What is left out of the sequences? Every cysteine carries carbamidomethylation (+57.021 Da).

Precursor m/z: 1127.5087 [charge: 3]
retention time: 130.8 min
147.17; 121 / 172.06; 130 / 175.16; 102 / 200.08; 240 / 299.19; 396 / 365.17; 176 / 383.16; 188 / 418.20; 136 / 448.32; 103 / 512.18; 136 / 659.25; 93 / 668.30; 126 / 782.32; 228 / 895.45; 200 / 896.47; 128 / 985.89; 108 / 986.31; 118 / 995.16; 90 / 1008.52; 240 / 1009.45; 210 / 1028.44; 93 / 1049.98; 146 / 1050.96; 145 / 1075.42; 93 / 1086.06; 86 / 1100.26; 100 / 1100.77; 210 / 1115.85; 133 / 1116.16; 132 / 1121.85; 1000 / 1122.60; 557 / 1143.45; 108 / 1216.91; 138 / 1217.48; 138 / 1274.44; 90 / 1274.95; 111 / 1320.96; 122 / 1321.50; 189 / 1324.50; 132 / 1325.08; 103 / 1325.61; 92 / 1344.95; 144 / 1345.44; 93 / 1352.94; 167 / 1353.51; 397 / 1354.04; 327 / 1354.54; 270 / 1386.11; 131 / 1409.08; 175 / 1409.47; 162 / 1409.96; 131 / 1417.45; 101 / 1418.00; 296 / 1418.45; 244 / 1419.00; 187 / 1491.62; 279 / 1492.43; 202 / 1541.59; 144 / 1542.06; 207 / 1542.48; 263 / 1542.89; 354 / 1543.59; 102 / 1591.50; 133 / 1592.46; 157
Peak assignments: 175.16 y1+ +R | 418.20 y4+ +ATA | 668.30 y6+ +HL | 782.32 y7+ +N | 895.45 y8+ +L | 448.32 y8++ | 1008.52 y9+ +L | 1049.98 y18++ | 1143.45 y19++ +W | 1216.91 y20++ +M[+15.9949] | 1274.44 y21++ +D | 1324.50 y22++ +T | 1353.51 y23++ +G | 1418.00 y24++ +E | 1491.62 y25++ +F | 1542.06 y26++ +T | 1028.44 y26+++ | 1591.50 y27++ +V | 200.08 b2+ +QA | 299.19 b3+ +V | 986.31 b17++ | 383.16 b4-NH3+ | 659.25 b6-NH3+ | 172.06 a2+ | 896.47 y8+ isotope
Best match: QAVTFEGTDM[+15.9949]WENNDESCEILLNHLATAR
How sure: firm
Monoisotopic mass: 3379.5085 Da
Mass error: -1.3 ppm
Explained intensity: 38%
Backbone bonds with an ion: 17 of 28
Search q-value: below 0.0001

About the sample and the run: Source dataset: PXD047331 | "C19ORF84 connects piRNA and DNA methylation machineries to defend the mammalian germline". This sample is of Mus musculus origin. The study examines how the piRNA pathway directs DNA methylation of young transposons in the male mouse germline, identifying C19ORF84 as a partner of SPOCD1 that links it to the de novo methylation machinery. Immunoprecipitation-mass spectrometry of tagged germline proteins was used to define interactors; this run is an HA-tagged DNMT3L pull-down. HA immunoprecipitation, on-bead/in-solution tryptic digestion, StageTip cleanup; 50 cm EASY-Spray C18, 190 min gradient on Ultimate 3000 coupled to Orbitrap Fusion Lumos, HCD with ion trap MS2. Enzyme: trypsin. The peptide ions were fragmented by HCD; the mass spectrometer was Orbitrap Fusion Lumos. MS2 resolution: low (0.5 m/z tolerance).